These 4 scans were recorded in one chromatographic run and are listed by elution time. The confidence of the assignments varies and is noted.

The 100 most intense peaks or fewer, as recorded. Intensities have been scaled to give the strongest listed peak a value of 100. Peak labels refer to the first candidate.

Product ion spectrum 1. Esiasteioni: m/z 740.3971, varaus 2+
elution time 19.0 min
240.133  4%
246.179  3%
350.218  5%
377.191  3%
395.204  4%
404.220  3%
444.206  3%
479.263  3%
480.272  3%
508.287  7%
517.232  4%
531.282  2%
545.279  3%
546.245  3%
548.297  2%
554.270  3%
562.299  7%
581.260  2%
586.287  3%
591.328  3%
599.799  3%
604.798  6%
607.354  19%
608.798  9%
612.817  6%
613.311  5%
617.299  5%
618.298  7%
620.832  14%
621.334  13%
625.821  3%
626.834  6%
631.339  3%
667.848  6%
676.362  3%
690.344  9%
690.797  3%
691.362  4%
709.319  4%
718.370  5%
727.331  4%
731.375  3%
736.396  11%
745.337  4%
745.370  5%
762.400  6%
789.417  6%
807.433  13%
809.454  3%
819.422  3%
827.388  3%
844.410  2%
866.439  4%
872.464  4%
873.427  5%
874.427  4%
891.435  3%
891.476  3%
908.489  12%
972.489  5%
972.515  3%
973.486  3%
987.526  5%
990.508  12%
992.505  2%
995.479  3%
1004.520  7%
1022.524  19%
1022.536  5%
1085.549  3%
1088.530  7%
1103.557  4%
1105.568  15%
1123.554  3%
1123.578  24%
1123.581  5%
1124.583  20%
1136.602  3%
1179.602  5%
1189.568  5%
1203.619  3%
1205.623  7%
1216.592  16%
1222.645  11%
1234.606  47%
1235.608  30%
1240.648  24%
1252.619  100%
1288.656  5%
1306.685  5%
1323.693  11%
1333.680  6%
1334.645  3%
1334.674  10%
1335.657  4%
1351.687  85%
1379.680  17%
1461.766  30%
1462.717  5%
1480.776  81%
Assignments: 240.133 (b2-H2O) | 246.179 (y2) | 350.218 (HLV internal) | 377.191 (b3-H2O) | 395.204 (b3) | 404.220 (b7++) | 479.263 (EHLV internal) | 508.287 (b4) | 607.354 (b5) | 608.798 (b11-H2O++) | 731.375 (parent-H2O++) | 736.396 (b6) | 789.417 (b7-H2O) | 807.433 (b7) | 873.427 (y8) | 874.427 (y8 M+1) | 908.489 (b8) | 972.489 (y9) | 973.486 (y9 M+1) | 1004.520 (b9-H2O) | 1022.524 (b9) | 1088.530 (b10-NH3) | 1105.568 (b10) | 1205.623 (y11-NH3) | 1216.592 (b11-H2O) | 1222.645 (y11) | 1234.606 (b11) | 1235.608 (b11 M+1) | 1333.680 (b12) | 1334.645 (y12-NH3) | 1351.687 (y12)
Call: KEHLVEATNT[Dehydrated]EVK
Reliability: 0.45
Not ruled out: KEHLVEATNTE[Dehydrated]VK, probability 0.35; KEHLVE[Dehydrated]ATNTEVK, probability 0.05; KEHLVEAT[Dehydrated]NTEVK, probability 0.05

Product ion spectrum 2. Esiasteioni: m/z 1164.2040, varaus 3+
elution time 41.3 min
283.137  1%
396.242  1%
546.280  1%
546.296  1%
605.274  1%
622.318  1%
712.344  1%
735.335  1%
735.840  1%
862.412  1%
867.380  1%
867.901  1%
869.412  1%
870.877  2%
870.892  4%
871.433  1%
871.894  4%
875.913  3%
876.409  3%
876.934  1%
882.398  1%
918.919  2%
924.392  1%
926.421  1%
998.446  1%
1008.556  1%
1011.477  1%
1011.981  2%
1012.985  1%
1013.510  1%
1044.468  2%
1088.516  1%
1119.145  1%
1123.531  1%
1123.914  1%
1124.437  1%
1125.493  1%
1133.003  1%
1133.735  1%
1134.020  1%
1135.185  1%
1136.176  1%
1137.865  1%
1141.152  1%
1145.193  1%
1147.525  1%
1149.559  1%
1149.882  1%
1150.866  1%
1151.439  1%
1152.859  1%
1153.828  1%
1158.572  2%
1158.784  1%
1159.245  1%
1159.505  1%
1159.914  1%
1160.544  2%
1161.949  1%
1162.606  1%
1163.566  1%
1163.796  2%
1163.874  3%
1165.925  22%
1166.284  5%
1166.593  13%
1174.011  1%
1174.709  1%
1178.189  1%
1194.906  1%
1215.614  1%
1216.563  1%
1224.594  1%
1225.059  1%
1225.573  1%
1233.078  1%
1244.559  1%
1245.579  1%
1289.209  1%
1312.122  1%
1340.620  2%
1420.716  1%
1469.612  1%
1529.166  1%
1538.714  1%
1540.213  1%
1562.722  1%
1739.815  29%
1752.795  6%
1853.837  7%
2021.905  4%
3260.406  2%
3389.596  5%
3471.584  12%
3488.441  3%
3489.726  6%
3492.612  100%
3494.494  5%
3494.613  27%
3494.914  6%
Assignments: 546.280 (y4) | 605.274 (b11-NH3++) | 735.335 (b13++) | 735.840 (b13++ M+1) | 867.901 (b16-NH3++) | 876.409 (b16++) | 918.919 (y16-NH3++) | 998.446 (b9) | 1011.477 (y18++) | 1011.981 (y18++ M+1) | 1123.531 (b21++) | 1224.594 (b23++) | 1244.559 (b24-NH3++) | 1245.579 (y10) | 1340.620 (b12) | 1739.815 (y15) | 1853.837 (y16)
Call: AWM[Oxidation]THNLGADINQ[Deamidated]PANPPTQATTGNYYQWGR
Reliability: 0.20
Not ruled out: AWM[Oxidation]THNLGADINQPAN[Deamidated]PPTQATTGNYYQWGR, probability 0.20; AWM[Oxidation]THNLGADINQPANPPTQATTGNYYQWGR selected as M+1, probability 0.10; AWM[Oxidation]THNLGADINQPANPPTQ[Deamidated]ATTGNYYQWGR, probability 0.05; anything else, probability 0.45

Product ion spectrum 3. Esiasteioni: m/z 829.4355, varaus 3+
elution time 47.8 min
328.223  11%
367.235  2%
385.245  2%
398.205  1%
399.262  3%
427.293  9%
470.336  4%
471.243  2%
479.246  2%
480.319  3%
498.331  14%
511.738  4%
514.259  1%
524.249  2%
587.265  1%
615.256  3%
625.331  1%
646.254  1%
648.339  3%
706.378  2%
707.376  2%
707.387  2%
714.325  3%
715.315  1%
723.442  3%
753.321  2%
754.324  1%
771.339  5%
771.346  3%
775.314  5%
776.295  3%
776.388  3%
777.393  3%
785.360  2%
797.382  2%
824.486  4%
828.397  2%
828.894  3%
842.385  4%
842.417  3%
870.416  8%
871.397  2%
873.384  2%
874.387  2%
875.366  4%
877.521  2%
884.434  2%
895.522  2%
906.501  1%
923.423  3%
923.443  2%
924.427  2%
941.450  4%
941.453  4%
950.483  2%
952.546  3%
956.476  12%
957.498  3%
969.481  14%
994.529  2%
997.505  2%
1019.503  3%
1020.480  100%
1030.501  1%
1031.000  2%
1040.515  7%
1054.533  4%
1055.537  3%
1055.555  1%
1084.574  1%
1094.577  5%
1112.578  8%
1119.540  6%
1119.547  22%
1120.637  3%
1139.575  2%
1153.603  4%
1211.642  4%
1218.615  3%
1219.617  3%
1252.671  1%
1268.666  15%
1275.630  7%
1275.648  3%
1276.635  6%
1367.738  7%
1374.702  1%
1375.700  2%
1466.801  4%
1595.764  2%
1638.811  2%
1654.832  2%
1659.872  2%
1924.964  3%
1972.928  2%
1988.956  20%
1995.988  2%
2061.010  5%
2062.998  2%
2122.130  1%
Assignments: 328.223 (b3) | 398.205 (APQT internal) | 427.293 (b4) | 470.336 (a5) | 480.319 (b5-H2O) | 498.331 (b5) | 615.256 (PQTAGC[Carbamidomethyl] internal) | 648.339 (y5) | 723.442 (b7) | 775.314 (PM[Oxidation]QC[Carbamidomethyl]LQ[Deamidated] internal) | 776.388 (y6) | 777.393 (y6 M+1) | 824.486 (b8) | 877.521 (b9-H2O) | 895.522 (b9) | 923.423 (y7) | 924.427 (y7 M+1) | 952.546 (b10) | 1020.480 (y8) | 1030.501 (y19++) | 1031.000 (y19++ M+1) | 1055.555 (y9-CH4SO) | 1084.574 (a11) | 1094.577 (b11-H2O) | 1112.578 (b11) | 1119.547 (y9) | 1211.642 (b12) | 1218.615 (y10) | 1219.617 (y10 M+1) | 1268.666 (b13) | 1275.648 (y11) | 1367.738 (b14) | 1374.702 (y12) | 1375.700 (y12 M+1) | 1466.801 (b15) | 1924.964 (y18-CH4SO) | 1988.956 (y18) | 1995.988 (y19-CH4SO)
Call: TLIVAPQTAGC[Carbamidomethyl]VGVVPM[Oxidation]QC[Carbamidomethyl]LQ[Deamidated]VK
Reliability: 0.90
Not ruled out: TLIVAPQTAGC[Carbamidomethyl]VGVVPM[Oxidation]Q[Deamidated]C[Carbamidomethyl]LQVK, probability 0.05

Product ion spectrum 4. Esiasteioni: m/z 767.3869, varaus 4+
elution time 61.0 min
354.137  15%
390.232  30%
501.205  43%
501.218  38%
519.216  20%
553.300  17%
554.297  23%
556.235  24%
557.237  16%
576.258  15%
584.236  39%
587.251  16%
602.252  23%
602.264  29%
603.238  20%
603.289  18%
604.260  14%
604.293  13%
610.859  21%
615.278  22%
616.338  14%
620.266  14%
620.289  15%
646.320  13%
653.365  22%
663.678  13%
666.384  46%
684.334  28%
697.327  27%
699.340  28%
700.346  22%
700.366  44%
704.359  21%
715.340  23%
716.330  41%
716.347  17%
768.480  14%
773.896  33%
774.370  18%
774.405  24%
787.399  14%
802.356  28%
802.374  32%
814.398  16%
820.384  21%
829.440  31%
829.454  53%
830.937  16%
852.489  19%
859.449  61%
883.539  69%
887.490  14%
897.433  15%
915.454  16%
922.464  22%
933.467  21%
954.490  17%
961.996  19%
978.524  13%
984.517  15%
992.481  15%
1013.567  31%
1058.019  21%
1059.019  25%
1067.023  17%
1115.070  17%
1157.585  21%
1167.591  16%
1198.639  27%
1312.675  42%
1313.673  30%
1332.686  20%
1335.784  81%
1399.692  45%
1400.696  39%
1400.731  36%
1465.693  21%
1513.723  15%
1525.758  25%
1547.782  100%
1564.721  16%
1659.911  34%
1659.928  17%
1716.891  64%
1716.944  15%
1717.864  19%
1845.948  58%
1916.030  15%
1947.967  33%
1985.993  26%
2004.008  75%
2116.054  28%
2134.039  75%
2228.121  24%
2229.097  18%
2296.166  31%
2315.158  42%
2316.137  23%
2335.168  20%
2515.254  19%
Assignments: 354.137 (b4-H2O) | 390.232 (y3) | 501.205 (b5-H2O) | 519.216 (b5) | 553.300 (y4) | 602.252 (b6-H2O) | 603.238 (b6-NH3) | 620.266 (b6) | 666.384 (y5) | 700.366 (y12++) | 715.340 (b7-H2O) | 716.330 (b7-NH3) | 716.347 (b7-H2O M+1) | 773.896 (y13++) | 802.374 (b8-H2O) | 820.384 (b8) | 829.440 (y6) | 915.454 (b9-H2O) | 933.467 (b9) | 1013.567 (y8) | 1058.019 (y19-H2O++) | 1067.023 (y19++) | 1115.070 (y20-NH3++) | 1198.639 (y10) | 1312.675 (y11) | 1313.673 (y11 M+1) | 1716.891 (y15) | 1845.948 (y16) | 1985.993 (y18-H2O) | 2004.008 (y18) | 2116.054 (y19-NH3) | 2228.121 (y20-H2O) | 2229.097 (y20-NH3) | 2315.158 (y21-H2O)
Call: EAGNFTISLEGTEGLFSNGQAIYLYDKK selected as M+1
Reliability: 0.75
Not ruled out: anything else, probability 0.25

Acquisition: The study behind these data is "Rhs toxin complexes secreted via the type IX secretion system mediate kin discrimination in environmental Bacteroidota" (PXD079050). The sample comes from Chryseobacterium nematophagum. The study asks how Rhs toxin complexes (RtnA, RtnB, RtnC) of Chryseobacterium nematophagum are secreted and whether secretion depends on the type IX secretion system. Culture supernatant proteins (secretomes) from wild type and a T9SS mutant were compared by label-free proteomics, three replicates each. The sample: material: culture supernatant (secreted proteins); genotype: wild type; time: overnight culture; extract: TCA precipitation. Protein digestion was performed with trypsin. Spectrometer: timsTOF HT.